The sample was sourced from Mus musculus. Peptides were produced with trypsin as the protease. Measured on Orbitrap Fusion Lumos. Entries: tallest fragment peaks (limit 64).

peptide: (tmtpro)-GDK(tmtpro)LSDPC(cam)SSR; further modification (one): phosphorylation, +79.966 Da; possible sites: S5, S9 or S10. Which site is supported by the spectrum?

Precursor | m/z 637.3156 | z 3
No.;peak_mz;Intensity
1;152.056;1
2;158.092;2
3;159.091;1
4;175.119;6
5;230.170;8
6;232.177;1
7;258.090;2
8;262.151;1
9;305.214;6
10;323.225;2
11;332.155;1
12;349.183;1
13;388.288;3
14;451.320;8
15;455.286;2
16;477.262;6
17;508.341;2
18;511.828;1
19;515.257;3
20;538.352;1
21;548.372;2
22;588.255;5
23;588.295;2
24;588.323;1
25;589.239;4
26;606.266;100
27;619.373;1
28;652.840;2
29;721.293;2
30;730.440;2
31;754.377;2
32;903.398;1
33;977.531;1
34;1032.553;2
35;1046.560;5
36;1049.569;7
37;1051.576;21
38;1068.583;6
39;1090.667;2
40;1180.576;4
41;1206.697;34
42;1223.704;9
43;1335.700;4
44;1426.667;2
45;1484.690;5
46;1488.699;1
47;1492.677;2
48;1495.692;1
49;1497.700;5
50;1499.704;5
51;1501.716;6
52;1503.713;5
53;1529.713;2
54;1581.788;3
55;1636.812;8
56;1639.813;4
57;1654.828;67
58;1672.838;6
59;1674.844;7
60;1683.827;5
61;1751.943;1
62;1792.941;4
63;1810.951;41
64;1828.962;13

The modification is on S5: (tmtpro)-GDK(tmtpro)LS(ph)DPC(cam)SSR. y_5 at 606.266, b_6^2 at 652.840 and y_6 at 721.293 will fit S5 but will not fit S9. The ions y_5 at 606.266, b_6^2 at 652.840 and y_6 at 721.293 fit S5 and not S10.

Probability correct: 0.99
Assigned peaks:
- 158.092: y_1-17
- 175.119: y_1
- 262.151: y_2
- 305.214: whole tag
- 332.155: y_3-17
- 349.183: y_3
- 455.286: b_3^2
- 477.262: b_2
- 511.828: b_4^2
- 588.255: y_5-18
- 589.239: y_5-17
- 606.266: y_5
- 652.840: b_6^2
- 721.293: y_6
- 903.398: y_8-98
- 1206.697: b_6-98
- 1335.700: y_9-98